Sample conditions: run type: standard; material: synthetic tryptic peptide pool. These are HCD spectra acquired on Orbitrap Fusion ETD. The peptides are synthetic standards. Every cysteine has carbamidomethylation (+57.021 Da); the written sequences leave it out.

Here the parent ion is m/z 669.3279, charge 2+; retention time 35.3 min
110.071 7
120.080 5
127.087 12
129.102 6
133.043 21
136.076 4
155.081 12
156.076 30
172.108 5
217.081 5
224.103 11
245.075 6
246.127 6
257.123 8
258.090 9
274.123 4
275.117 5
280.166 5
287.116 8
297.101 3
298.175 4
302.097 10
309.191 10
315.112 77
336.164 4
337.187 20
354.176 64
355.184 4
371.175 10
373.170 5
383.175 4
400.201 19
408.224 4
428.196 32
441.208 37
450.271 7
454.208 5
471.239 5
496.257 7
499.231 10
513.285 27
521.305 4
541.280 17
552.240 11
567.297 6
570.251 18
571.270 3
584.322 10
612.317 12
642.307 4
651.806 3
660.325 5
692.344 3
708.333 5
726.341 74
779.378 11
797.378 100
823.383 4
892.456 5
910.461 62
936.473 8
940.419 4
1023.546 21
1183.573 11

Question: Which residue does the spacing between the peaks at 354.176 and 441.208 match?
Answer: gap=87.032; residue=serine (S); residue mass=87.032

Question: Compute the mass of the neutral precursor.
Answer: 1336.641 Da, obtained as 2 × (m/z − 1.00728).

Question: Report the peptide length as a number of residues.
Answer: Number of residues: 13.

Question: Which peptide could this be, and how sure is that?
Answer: GPCLLAGVESPTH
ID confidence: firm

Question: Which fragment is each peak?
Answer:
797.38 y8
315.11 b3
726.34 y7
354.18 y3
910.46 y9
441.21 y4
428.20 b4
156.08 y1
513.29 a5
1023.55 y10
133.04 C(cam) immonium
400.20 a4
570.25 y5
541.28 b5
127.09 a2
155.08 b2
612.32 b6
552.24 y5-H2O
1183.57 y11
584.32 a6
371.18 internal-PCL
258.09 internal-PC
257.12 y2
287.12 a3
110.07 H immonium
246.13 internal-CL-CO
708.33 y7-H2O
373.17 internal-GVES
892.46 y9-H2O
217.08 internal-ES
660.33 precursor-H2O²⁺
274.12 internal-CL
355.18 y3 isotope
336.16 y3-H2O
297.10 b3-H2O

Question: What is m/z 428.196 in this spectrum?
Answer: m/z 428.196 is labelled b4, which refers to the first 4 residues (GPCL), charge 1+.

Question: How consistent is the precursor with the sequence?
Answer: Calc. m/z 669.3295, error -2.5 ppm.

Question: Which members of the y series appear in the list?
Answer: y1, y2, y3, y4, y5, y7, y8, y9, y10 and y11.